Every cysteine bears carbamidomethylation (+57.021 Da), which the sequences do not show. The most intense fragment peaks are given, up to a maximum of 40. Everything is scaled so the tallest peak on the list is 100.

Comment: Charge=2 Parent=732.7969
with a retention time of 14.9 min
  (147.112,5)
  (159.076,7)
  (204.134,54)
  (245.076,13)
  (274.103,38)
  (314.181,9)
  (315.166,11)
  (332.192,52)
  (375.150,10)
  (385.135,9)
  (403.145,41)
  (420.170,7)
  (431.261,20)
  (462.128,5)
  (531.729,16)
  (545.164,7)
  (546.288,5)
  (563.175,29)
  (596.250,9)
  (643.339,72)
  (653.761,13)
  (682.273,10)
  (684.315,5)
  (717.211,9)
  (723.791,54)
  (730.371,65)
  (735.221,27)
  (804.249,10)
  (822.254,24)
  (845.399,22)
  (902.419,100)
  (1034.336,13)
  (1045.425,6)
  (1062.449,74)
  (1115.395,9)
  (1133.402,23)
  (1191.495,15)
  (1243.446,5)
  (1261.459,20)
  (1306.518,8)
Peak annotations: y1 +K 147.112; y2 +G 204.134; y3 +Q 332.192; y4 +V 431.261; y5 +D 546.288; y6 +P 643.339; y7 +S 730.371; y8 +D 845.399; y9 +G 902.419; y10 +C 1062.449; y10^2+ 531.729; y11 +E 1191.495; y11^2+ 596.250; y12 +D 1306.518; y12^2+ 653.761; y13^2+ +G 682.273; b2 +TG 159.076; b3 +D 274.103; b4 +E 403.145; b5 +C 563.175; b7 +GD 735.221; b8 +S 822.254; b10 +PD 1034.336; b11 +V 1133.402; b12 +Q 1261.459; y3-H2O 314.181; y3-NH3 315.166; y10-NH3 1045.425; b4-H2O 385.135; b5-H2O 545.164; b7-H2O 717.211; b8-H2O 804.249; b11-H2O 1115.395; b12-H2O 1243.446; a4 375.150; precursor-H2O^2+ 723.791; internal DE 245.076; internal GDEC 462.128
Call: TGDECGDSPDVQGK
Probability: 99%
Modifications: only the fixed ones; Formula: C56H89N17O27S; Calculated monoisotopic mass: 1463.5835 Da; Order taken from the database: none

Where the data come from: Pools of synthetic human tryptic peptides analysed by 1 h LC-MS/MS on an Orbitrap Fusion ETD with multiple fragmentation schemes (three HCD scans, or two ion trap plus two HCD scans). Experimental condition: run type: standard. Peptides were fragmented with HCD. The sample consists of synthetic peptides.